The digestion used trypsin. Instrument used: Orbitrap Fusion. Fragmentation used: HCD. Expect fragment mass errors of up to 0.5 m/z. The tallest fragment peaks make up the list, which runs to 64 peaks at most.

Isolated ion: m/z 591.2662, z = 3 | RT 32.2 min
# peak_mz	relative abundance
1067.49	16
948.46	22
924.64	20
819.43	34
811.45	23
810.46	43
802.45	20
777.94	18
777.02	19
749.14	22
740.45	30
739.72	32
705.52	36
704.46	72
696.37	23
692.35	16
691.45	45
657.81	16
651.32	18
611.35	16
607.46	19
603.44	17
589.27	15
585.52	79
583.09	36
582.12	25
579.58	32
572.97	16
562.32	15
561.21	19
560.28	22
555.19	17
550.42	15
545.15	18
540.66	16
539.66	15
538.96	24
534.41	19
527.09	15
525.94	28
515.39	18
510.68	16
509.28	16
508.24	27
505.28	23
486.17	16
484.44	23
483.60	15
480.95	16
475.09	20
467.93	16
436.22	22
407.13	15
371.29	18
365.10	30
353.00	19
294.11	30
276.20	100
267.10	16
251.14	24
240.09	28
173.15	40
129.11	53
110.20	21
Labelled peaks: y2 276.20, y4 505.28, y6 819.43, y7 948.46, y7²⁺ 475.09, y8²⁺ 538.96, y9²⁺ 603.44, y11²⁺ 704.46, b2 294.11, b3 365.10, b4 436.22, b6 696.37, b12²⁺ 749.14, a1 129.11, y5 or b11²⁺ 691.45, parent-H2O³⁺ 585.52, immonium H 110.20
Rank 1: [Formyl]-QHAAMEKEQWNDTR (0.80)